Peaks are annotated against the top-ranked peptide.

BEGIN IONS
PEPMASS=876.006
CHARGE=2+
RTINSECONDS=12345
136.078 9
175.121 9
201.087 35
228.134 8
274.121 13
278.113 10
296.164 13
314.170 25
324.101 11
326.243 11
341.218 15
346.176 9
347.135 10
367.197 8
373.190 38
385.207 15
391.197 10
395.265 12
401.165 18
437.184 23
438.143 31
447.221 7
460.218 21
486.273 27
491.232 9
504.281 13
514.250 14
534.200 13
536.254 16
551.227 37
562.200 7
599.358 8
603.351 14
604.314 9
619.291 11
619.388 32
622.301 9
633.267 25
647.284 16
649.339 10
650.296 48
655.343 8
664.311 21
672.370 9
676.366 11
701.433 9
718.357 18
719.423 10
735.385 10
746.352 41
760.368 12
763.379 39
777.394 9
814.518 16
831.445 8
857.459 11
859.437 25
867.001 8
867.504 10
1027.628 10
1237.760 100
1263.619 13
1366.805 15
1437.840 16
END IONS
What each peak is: 175.121: y1 +R; 701.433: y6; 814.518: y7 +I; 1027.628: y9 +NV; 1237.760: y11 +PL; 619.388: y11++; 1366.805: y12 +E; 1437.840: y13 +A; 719.423: y13++; 201.087: b2 +EA; 314.170: b3 +I; 385.207: b4 +A; 514.250: b5 +E; 296.164: b3-H2O; 367.197: b4-H2O; 867.001: precursor-H2O++; 867.504: precursor-H2O++ 13C
Ranked matches: {"EAIAEPLNVIVEAVKR": "secure, 99%"}
Modifications: none; Calculated mass: 1749.9989 Da; Explained intensity: 31%; Bond coverage: 8 of 15; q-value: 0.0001; Observed mass: 1749.997 Da

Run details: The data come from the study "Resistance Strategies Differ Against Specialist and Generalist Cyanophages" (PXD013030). Experimental condition: organism: Synechococcus; treatment: uninfected. Peptides were generated by digestion with trypsin. Fragmentation was carried out by HCD, with Q Exactive as the instrument.